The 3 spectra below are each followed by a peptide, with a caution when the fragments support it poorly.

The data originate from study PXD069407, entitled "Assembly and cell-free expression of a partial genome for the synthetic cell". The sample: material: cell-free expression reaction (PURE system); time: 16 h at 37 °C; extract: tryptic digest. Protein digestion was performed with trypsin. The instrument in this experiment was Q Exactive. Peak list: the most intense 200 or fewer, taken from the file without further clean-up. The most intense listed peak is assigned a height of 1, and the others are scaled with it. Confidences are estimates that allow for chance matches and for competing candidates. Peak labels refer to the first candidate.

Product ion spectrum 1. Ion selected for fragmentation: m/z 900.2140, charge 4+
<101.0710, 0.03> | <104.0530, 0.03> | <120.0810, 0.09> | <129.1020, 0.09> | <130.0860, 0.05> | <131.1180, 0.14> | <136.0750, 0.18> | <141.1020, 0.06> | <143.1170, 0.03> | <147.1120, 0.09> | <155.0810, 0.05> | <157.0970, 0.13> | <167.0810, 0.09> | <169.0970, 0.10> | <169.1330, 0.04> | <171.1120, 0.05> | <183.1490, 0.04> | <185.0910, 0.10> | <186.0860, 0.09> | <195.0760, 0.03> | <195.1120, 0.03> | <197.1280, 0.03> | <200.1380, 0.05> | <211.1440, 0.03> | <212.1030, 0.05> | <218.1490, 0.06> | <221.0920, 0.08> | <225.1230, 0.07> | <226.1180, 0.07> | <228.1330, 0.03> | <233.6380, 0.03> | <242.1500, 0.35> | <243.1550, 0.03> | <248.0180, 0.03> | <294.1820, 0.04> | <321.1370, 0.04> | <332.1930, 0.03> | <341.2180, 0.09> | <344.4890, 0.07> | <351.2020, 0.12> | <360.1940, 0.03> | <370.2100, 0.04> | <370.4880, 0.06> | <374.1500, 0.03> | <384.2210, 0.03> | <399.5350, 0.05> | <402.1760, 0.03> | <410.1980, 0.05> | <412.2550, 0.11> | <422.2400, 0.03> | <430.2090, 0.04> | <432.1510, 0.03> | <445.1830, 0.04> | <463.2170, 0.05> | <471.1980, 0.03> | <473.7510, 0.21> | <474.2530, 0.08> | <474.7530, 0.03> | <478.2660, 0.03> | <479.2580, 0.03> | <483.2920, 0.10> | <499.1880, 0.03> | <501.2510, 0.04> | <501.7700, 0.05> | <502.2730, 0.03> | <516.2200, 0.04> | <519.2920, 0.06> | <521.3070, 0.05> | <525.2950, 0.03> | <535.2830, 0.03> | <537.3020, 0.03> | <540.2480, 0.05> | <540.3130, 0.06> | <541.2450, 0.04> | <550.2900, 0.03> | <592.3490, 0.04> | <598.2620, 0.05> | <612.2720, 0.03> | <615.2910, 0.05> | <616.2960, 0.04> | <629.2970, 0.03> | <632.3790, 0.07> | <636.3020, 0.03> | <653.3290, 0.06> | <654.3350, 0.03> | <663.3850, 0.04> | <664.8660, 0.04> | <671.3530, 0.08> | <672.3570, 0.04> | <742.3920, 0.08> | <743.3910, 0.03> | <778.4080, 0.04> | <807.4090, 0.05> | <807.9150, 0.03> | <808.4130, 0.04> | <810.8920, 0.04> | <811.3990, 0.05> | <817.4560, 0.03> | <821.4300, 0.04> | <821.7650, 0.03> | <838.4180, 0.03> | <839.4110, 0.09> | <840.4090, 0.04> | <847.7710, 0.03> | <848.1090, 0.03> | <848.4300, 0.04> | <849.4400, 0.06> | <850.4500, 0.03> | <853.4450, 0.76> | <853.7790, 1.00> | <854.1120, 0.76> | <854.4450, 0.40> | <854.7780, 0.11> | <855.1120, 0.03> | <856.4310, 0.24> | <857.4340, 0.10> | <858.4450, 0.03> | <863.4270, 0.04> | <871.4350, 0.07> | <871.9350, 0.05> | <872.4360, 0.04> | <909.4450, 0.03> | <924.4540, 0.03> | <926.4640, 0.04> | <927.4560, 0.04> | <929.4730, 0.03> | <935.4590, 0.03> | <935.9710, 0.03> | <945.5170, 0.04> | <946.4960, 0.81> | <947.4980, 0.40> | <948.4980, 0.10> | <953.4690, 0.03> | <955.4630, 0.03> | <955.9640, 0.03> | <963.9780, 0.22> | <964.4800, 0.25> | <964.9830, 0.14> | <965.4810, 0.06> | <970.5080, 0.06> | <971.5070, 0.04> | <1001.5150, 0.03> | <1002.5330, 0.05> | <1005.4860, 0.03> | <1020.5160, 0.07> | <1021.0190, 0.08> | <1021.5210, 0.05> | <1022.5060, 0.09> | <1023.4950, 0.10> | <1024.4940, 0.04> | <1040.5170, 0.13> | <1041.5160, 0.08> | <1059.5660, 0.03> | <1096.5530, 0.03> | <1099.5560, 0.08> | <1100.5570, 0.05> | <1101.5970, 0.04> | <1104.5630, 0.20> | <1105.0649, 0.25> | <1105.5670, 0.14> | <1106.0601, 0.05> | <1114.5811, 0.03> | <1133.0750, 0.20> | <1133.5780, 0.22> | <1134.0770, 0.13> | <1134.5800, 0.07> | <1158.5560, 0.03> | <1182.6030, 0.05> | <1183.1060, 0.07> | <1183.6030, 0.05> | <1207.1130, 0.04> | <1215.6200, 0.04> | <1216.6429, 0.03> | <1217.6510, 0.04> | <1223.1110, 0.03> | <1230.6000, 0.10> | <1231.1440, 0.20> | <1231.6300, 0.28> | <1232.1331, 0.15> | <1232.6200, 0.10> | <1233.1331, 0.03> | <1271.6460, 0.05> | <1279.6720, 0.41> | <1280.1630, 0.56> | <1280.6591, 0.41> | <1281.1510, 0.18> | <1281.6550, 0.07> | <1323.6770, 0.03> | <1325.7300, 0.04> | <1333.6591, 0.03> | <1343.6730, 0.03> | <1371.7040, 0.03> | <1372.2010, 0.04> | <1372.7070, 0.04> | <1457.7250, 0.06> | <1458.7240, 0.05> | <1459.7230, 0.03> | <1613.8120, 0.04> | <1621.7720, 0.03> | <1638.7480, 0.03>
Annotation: none
Suggested sequence: no reliable match

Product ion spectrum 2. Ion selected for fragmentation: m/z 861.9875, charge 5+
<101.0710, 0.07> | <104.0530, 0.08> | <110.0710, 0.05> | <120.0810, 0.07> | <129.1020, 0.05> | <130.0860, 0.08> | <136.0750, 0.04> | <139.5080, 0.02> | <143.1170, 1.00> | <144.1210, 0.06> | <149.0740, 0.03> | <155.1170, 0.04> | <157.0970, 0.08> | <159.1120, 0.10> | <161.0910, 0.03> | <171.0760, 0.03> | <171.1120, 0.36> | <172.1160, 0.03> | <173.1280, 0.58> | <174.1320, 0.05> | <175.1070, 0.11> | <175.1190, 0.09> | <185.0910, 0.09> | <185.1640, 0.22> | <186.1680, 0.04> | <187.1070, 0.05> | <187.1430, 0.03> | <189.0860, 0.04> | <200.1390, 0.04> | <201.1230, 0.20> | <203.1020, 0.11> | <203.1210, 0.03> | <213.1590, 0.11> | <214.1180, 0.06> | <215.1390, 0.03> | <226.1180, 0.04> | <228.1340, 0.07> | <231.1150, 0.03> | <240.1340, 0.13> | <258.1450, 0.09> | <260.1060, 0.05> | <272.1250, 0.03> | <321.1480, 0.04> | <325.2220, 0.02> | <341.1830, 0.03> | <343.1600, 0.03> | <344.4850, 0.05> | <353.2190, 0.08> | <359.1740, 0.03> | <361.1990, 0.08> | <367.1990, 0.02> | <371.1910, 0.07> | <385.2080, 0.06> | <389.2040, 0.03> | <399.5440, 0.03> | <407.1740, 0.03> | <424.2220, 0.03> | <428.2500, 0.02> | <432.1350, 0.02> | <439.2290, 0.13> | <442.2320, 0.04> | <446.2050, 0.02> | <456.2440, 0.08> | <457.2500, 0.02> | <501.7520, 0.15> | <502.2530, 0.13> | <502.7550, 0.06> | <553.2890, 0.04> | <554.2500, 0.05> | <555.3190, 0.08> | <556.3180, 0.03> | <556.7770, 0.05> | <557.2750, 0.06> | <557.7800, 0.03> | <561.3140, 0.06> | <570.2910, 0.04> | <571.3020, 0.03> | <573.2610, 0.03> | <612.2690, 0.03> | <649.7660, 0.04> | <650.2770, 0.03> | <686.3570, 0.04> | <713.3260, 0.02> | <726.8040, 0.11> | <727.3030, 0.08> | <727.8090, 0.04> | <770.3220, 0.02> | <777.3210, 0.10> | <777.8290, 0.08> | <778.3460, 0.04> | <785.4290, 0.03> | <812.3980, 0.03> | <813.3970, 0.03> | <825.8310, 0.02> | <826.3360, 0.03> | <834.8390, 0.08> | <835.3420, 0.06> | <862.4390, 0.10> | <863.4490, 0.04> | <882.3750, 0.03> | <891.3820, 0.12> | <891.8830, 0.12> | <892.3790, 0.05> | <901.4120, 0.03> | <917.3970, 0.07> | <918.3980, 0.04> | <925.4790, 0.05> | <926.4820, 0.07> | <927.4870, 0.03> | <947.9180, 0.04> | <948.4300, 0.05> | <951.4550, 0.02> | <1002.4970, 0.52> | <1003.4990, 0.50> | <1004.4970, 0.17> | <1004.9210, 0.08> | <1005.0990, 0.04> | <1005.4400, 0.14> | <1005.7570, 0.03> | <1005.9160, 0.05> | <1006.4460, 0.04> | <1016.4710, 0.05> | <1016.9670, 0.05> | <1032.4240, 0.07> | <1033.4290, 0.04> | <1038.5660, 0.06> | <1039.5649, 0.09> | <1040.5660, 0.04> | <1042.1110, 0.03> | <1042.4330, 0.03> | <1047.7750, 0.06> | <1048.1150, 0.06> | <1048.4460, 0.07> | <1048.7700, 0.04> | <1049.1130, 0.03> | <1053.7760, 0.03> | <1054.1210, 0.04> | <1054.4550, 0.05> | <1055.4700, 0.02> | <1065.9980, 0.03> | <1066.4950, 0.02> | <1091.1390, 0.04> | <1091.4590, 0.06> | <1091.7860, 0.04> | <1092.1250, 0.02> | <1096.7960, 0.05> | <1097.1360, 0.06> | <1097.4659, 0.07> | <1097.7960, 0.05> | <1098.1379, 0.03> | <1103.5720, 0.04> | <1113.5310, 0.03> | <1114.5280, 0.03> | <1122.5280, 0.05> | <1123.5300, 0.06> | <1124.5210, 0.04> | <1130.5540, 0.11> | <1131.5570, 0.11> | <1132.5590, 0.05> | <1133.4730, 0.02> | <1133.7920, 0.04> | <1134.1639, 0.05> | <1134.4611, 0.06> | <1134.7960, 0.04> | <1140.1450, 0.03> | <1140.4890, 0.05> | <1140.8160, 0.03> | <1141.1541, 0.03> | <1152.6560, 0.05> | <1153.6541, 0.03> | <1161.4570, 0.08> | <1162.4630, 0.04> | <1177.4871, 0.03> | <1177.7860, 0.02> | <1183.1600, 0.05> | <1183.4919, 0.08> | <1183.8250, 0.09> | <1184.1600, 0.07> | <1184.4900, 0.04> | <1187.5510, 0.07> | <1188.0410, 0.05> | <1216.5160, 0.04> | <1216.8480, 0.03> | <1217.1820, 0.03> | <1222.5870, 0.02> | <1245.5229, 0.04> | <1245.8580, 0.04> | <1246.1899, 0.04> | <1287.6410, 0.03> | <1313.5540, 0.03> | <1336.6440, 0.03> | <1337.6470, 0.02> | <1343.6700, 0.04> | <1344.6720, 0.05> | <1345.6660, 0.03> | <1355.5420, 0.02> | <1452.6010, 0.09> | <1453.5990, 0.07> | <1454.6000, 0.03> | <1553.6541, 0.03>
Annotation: 101.0710 = immonium Q, 104.0530 = immonium M, 110.0710 = immonium H, 120.0810 = immonium F, 136.0750 = immonium Y, 143.1170 = a2, 144.1210 = a2 isotope, 171.1120 = b2, 172.1160 = b2 isotope, 175.1190 = y1, 240.1340 = b3-H2O, 258.1450 = b3, 353.2190 = b4-H2O, 359.1740 = VMQ internal, 389.2040 = TTSV internal, 407.1740 = MQF internal, 439.2290 = y3, 446.2050 = SVMQ internal, 456.2440 = NLLD internal, 457.2500 = NLLD internal isotope, 554.2500 = y4, 555.3190 = b6-H2O, 556.3180 = b6-H2O isotope, 649.7660 = y10^2+, 726.8040 = y12^2+, 727.3030 = y12^2+ isotope, 727.8090 = y12^2+ 2nd isotope, 770.3220 = y6, 777.3210 = y13^2+, 777.8290 = y13^2+ isotope, 825.8310 = y14-H2O^2+, 826.3360 = y14-NH3^2+, 834.8390 = y14^2+, 835.3420 = y14^2+ isotope, 882.3750 = y15-H2O^2+, 891.3820 = y15^2+, 891.8830 = y15^2+ isotope, 892.3790 = y15^2+ 2nd isotope, 917.3970 = y7, 918.3980 = y7 isotope, 947.9180 = y16^2+, 1032.4240 = y8, 1033.4290 = y8 isotope, 1047.7750 = y24^3+, 1048.1150 = y24^3+ isotope, 1048.4460 = y24^3+ 2nd isotope, 1091.4590 = b17-NH3^2+, 1096.7960 = y25^3+, 1097.1360 = y25^3+ isotope, 1097.4659 = y25^3+ 2nd isotope, 1097.7960 = y25^3+ 3rd isotope, 1161.4570 = y9, 1162.4630 = y9 isotope, 1183.1600 = y27^3+, 1183.4919 = y27^3+ isotope, 1183.8250 = y27^3+ 2nd isotope, 1184.1600 = y27^3+ 3rd isotope, 1355.5420 = y11, 1452.6010 = y12, 1453.5990 = y12 isotope, 1454.6000 = y12 2nd isotope, 1553.6541 = y13
Suggested sequence: GISITTSVMQFPYHDC[Glutathione]LVNLLDTPGHEDFSEDTYR
P(correct): 65%

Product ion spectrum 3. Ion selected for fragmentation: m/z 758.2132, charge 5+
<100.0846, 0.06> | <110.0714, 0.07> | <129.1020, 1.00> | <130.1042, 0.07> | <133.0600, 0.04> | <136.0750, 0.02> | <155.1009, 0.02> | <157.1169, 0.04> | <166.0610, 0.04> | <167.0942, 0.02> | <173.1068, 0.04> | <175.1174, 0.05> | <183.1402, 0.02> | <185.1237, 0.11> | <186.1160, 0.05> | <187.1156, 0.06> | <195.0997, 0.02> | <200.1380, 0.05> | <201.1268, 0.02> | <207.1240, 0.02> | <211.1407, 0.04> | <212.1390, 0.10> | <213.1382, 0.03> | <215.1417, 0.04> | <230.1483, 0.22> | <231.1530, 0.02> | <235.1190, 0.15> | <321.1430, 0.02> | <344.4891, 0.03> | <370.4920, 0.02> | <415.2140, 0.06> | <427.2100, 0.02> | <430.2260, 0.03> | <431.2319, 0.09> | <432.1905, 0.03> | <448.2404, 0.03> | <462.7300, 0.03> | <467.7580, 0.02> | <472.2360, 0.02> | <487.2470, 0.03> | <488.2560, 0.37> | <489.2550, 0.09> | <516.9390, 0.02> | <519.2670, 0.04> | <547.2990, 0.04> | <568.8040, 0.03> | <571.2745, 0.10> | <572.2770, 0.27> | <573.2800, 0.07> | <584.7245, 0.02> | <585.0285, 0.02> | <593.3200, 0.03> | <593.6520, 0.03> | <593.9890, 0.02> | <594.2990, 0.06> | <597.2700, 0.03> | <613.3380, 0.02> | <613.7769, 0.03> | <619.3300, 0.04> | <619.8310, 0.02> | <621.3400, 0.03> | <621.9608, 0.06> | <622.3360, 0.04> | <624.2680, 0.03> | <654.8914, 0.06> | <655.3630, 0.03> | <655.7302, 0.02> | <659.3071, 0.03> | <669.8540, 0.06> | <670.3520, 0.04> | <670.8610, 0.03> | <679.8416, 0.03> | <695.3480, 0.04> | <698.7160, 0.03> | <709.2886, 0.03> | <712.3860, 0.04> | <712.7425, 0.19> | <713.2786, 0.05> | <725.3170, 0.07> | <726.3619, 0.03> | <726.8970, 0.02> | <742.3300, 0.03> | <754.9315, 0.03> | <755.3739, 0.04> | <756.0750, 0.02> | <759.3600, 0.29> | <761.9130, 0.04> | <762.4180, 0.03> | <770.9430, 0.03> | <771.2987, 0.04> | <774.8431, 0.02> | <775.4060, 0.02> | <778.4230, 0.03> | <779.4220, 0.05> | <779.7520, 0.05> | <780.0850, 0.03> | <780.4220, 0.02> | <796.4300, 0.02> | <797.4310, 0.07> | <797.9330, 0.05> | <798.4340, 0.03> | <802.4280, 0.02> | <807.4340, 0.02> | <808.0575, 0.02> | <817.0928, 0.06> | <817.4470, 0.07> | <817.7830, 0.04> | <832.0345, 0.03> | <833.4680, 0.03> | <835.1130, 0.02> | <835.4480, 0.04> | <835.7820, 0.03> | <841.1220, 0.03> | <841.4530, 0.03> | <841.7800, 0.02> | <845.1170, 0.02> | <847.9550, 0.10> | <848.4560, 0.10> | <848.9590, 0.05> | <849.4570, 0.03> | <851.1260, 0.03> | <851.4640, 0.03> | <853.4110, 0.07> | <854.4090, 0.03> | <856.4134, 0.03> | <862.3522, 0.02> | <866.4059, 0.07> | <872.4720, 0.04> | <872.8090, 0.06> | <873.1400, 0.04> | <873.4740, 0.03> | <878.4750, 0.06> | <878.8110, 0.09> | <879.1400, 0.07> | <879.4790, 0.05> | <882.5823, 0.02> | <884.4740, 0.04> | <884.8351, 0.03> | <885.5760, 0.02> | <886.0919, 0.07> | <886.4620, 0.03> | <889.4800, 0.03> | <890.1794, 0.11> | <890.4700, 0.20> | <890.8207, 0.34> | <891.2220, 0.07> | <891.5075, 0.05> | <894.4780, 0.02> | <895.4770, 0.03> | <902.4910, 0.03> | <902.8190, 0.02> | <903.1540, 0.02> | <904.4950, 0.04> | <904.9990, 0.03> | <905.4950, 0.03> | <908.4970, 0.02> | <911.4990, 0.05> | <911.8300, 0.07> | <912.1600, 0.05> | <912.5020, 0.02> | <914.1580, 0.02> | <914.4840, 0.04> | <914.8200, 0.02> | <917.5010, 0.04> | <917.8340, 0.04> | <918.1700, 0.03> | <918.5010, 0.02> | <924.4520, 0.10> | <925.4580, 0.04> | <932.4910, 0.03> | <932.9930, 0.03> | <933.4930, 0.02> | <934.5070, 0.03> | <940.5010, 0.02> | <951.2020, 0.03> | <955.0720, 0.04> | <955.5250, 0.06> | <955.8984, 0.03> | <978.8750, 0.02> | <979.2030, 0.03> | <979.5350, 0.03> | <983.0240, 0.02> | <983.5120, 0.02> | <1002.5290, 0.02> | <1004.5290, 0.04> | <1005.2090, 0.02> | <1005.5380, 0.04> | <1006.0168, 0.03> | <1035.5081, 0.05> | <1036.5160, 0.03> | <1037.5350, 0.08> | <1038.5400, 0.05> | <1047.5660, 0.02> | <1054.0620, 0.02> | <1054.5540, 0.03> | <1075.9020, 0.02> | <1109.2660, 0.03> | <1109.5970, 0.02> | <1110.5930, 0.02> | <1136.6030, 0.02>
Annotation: 110.0714 = immonium H, 136.0750 = immonium Y, 155.1009 = b3-H2O^2+, 175.1174 = y1, 212.1390 = b2-H2O, 230.1483 = b2, 231.1530 = b2 isotope, 431.2319 = y5, 467.7580 = b9^2+, 568.8040 = y11^2+, 593.3200 = b17^3+, 593.6520 = b17^3+ isotope, 593.9890 = b17^3+ 2nd isotope, 594.2990 = y6, 619.3300 = y12^2+, 619.8310 = y12^2+ isotope, 621.3400 = b12^2+, 669.8540 = y13^2+, 670.3520 = y13^2+ isotope, 695.3480 = y7, 761.9130 = y15^2+, 762.4180 = y15^2+ isotope, 779.4220 = b23^3+, 779.7520 = b23^3+ isotope, 780.0850 = b23^3+ 2nd isotope, 780.4220 = b23^3+ 3rd isotope, 797.4310 = y16^2+, 797.9330 = y16^2+ isotope, 798.4340 = y16^2+ 2nd isotope, 833.4680 = b8, 847.9550 = y17^2+, 848.4560 = y17^2+ isotope, 848.9590 = y17^2+ 2nd isotope, 849.4570 = y17^2+ 3rd isotope, 884.4740 = b26^3+, 889.4800 = b17^2+, 894.4780 = y9, 895.4770 = y9 isotope, 904.4950 = y18^2+, 904.9990 = y18^2+ isotope, 905.4950 = y18^2+ 2nd isotope, 914.1580 = y27^3+, 934.5070 = b9, 1004.5290 = y30^3+, 1136.6030 = y11
Suggested sequence: TKPHVNVGTIGHVDHGKTTLTAAITTELAKTYGGAAR
P(correct): 75%